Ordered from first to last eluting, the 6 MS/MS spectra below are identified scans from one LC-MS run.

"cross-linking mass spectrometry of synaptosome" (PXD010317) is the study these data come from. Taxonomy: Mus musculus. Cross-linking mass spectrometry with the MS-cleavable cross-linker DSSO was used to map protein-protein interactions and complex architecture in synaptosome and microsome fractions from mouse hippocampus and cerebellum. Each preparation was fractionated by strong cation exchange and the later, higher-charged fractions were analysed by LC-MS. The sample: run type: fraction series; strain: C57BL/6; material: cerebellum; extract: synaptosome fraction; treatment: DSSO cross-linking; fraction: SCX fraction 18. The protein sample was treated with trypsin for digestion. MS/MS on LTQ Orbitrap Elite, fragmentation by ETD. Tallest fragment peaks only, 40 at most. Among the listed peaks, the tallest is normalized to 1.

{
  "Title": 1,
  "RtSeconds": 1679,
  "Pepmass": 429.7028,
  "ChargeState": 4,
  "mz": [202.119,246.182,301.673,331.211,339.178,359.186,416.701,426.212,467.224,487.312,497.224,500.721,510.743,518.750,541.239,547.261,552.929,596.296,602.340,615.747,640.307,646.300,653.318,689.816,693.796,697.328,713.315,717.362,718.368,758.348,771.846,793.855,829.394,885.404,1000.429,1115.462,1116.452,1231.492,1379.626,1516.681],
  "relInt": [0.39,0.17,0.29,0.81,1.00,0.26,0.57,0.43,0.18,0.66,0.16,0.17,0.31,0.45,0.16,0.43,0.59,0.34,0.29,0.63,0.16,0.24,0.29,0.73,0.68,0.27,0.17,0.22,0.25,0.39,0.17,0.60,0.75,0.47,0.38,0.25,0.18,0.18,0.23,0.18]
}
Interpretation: SPHSDVGSTDDDRTVK
Match confidence: confident
Modifications: none | Elemental formula: C68H110N22O30 | Protein's organism: Mus musculus | Precursor neutral mass: 1714.782 Da | Order taken from the database: S1-P2, T14-V15
Peak annotations: 202.119 = c2, 246.182 = y2, 301.673 = z5^2, 331.211 = z3, 339.178 = c3, 359.186 = z6^2, 416.701 = z7^2, 426.212 = c4, 467.224 = z8^2, 487.312 = z4, 500.721 = c10^2, 510.743 = z9^2, 541.239 = c5, 602.340 = z5, 615.747 = c12^2, 640.307 = c6, 646.300 = z12^2, 689.816 = z13^2, 693.796 = c13^2, 697.328 = c7, 717.362 = z6, 758.348 = z14^2, 793.855 = c15^2, 885.404 = c9, 1000.429 = c10, 1115.462 = c11, 1379.626 = z13+H, 1516.681 = z14+H

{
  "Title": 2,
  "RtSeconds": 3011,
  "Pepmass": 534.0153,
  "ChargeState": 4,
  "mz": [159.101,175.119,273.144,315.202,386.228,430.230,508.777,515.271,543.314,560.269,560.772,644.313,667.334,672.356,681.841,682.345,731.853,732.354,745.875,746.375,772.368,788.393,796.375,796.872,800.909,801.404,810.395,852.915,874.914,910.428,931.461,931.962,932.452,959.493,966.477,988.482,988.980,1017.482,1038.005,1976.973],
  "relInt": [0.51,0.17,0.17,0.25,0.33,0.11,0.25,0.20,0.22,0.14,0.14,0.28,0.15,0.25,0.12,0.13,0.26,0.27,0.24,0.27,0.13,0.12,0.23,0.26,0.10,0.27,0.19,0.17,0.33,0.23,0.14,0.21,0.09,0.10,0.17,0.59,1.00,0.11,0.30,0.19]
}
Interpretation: LVEAQATYFQQGHEELNR
Match confidence: fairly confident
Modifications: none | Elemental formula: C93H141N27O31 | Protein's organism: Mus musculus | Precursor neutral mass: 2132.032 Da | Order taken from the database: L1-H13
Peak annotations: 159.101 = z1, 175.119 = y1, 273.144 = z2, 386.228 = z3, 515.271 = z4, 644.313 = z5, 745.875 = c13^2, 746.375 = c13^2 iso1, 810.395 = c14^2, 874.914 = c15^2, 931.461 = c16^2, 931.962 = c16^2 iso1, 988.482 = c17^2, 988.980 = c17^2 iso1

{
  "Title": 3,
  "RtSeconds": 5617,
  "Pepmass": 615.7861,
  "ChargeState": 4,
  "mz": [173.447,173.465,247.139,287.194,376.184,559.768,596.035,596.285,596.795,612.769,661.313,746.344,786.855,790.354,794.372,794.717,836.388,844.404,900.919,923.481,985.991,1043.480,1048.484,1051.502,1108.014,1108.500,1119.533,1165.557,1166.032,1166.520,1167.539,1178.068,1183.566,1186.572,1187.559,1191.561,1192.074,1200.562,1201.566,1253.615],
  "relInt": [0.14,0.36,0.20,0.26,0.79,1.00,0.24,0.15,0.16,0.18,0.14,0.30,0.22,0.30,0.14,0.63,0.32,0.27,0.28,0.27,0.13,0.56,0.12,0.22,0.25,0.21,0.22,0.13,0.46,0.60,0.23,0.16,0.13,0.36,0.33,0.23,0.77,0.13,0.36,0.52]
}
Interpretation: QTEDVAEVLNHC[Carbamidomethyl]ASSNWSERK
Match confidence: fairly confident
Modifications: carbamidomethylation on C12 | Elemental formula: C101H158N32O38S | Protein's organism: Mus musculus | Precursor neutral mass: 2459.115 Da | Order taken from the database: Q1-T2, D4-A6, L9-H11, A13-E19
Peak annotations: 247.139 = c2, 287.194 = z2, 376.184 = c3, 661.313 = c6, 786.855 = z13^2, 790.354 = c7, 836.388 = z14^2, 900.919 = z15^2, 1043.480 = z18^2, 1048.484 = z9, 1108.014 = z19^2, 1166.032 = c20^2, 1253.615 = c11

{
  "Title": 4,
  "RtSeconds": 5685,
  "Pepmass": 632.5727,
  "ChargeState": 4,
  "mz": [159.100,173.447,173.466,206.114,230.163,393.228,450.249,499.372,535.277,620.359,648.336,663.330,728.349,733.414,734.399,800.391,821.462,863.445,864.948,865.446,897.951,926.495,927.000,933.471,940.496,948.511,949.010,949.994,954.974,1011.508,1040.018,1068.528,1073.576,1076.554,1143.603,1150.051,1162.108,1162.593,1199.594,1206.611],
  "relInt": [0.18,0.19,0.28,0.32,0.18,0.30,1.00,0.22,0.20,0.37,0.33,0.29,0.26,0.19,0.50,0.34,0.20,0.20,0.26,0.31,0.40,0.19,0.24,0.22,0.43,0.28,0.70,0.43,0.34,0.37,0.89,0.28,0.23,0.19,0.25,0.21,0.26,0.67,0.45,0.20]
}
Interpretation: TSEVTQHLPREC[Carbamidomethyl]LPENLGGYVK
Match confidence: confident
Modifications: carbamidomethylation on C12 | Elemental formula: C109H175N31O36S | Protein's organism: Mus musculus | Precursor neutral mass: 2526.262 Da | Order taken from the database: T1-S2, E3-T5, L8-E11, L13-P14
Peak annotations: 206.114 = c2, 230.163 = z2, 393.228 = z3, 450.249 = z4, 535.277 = c5, 620.359 = z6, 648.336 = c11^2, 663.330 = c6, 728.349 = c12^2, 734.399 = z7, 800.391 = c7, 863.445 = z8, 864.948 = z15^2, 865.446 = z15^2 iso1, 897.951 = c15^2, 933.471 = z16^2, 954.974 = c16^2, 1011.508 = c17^2, 1040.018 = c18^2, 1068.528 = c19^2, 1073.576 = z10, 1150.051 = c20^2, 1199.594 = c21^2

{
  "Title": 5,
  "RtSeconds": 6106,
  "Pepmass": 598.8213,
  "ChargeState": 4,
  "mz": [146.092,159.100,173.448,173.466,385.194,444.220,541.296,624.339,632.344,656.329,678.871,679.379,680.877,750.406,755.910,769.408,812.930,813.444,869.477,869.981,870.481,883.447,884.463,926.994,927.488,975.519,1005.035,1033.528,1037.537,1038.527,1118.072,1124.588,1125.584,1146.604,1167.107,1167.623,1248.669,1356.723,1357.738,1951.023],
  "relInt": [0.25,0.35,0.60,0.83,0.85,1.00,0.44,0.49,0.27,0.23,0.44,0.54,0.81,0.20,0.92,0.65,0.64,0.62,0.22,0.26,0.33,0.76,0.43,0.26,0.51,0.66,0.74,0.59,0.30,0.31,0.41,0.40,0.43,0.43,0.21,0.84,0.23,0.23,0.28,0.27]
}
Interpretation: QNPSNPLQHIIPGPNLDREPR
Match confidence: confident
Modifications: none | Elemental formula: C103H166N34O32 | Protein's organism: Mus musculus | Precursor neutral mass: 2391.256 Da | Order taken from the database: N2-S4, N5-P6, Q8-H9, I11-P12, G13-P14, E19-P20
Peak annotations: 146.092 = c1, 159.100 = z1, 385.194 = z3, 444.220 = c4, 541.296 = z4, 624.339 = z11^2, 656.329 = z5, 678.871 = c12^2, 679.379 = c12^2 iso1, 680.877 = z12^2, 755.910 = c14^2, 769.408 = z6, 812.930 = c15^2, 813.444 = z14^2, 869.477 = c16^2, 869.981 = z15^2, 870.481 = z15^2 iso1, 883.447 = z7, 884.463 = z7+H, 926.994 = c17^2, 927.488 = c17^2 iso1, 975.519 = z17^2, 1005.035 = c18^2, 1033.528 = c9, 1037.537 = z9, 1038.527 = z9+H, 1118.072 = c20^2, 1124.588 = z20^2, 1146.604 = c10, 1248.669 = z11+H, 1356.723 = c12

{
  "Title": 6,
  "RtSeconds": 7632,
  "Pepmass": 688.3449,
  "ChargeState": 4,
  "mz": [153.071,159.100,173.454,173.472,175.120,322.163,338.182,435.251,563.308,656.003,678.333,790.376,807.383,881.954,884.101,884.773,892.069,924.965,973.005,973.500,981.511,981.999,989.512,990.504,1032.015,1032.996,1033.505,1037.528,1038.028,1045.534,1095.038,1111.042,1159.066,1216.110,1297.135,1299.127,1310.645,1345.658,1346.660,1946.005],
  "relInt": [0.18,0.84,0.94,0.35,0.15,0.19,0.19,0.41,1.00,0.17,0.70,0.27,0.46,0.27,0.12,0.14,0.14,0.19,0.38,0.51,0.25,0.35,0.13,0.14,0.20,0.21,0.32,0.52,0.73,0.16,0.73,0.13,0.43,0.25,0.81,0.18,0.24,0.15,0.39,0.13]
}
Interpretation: DLQSSNQLSNHISSLFREDQIYR
Match confidence: confident
Modifications: none | Elemental formula: C117H184N36O41 | Precursor neutral mass: 2749.350 Da | Order taken from the database: D1-N6, N10-S13, S14-R17
Peak annotations: 159.100 = z1, 175.120 = y1, 322.163 = z2, 338.182 = y2, 435.251 = z3, 563.308 = z4, 678.333 = z5, 790.376 = c7, 807.383 = z6, 924.965 = z15^2, 973.005 = c17^2, 973.500 = c17^2 iso1, 981.511 = z16^2, 990.504 = c9, 1037.528 = c18^2, 1038.028 = c18^2 iso1, 1045.534 = z17^2, 1095.038 = c19^2, 1159.066 = c20^2, 1297.135 = c22^2, 1310.645 = z10